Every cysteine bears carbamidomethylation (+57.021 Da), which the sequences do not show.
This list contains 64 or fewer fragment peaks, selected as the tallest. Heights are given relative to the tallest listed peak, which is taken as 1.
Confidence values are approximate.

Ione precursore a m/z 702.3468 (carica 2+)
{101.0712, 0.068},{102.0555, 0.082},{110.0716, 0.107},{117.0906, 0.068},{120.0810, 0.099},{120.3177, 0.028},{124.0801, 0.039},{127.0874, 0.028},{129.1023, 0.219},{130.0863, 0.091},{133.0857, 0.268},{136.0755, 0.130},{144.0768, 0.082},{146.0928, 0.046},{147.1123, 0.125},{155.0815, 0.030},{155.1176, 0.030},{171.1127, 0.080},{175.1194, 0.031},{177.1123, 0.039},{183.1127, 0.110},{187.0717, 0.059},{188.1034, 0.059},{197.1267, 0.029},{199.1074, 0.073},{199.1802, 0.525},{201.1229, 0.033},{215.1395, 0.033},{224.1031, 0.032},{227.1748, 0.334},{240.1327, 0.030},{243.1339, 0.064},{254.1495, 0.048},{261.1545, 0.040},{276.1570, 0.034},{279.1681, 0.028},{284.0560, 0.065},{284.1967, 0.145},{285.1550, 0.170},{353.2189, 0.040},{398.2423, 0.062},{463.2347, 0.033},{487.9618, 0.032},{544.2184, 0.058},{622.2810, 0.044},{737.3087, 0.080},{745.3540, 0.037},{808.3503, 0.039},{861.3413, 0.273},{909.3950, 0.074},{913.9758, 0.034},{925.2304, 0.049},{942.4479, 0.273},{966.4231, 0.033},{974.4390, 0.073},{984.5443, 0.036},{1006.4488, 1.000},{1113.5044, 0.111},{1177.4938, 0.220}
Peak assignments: 147.11 [y1 +K], 261.15 [y2 +N], 622.28 [y5 +DM[Oxidation]V], 737.31 [y6 +D], 808.35 [y7 +A], 909.40 [y8 +T], 1006.45 [y9 +P], 1177.49 [y11 +GN], 227.17 [b2 +IL], 284.20 [b3 +G], 398.24 [b4 +N], 129.10 [y1-H2O], 130.09 [y1-NH3], 942.45 [y9-CH4SO], 199.18 [a2], 171.11 [LG internal], 187.07 [AD internal], 199.11 [PT internal], 285.16 [LGN internal]
Putative peptide: ILGNPTADDM[Oxidation]VNK
Match confidence: very high, 99%
Could also be: none close
Modified residues: oxidation on M10; Calculated mass: 1402.6762 Da; Precursor mass error: +2.0 ppm; Matched intensity: 59%; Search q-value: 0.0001; Source protein: Myosin, light chain 1, alkali; skeletal, fast (myl1, Q6P0G6); Residues: 90-102; Observed mass: 1402.679 Da; Stretches of unproven order: D9-V11

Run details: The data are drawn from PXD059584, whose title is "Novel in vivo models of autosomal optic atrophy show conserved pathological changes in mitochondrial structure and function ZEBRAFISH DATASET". The sample derives from Danio rerio. Sample conditions: material: larval heads. Digest: trypsin. Run on Q Exactive. Processing: isotope clusters collapsed and converted to charge 1; other peaks left as measured.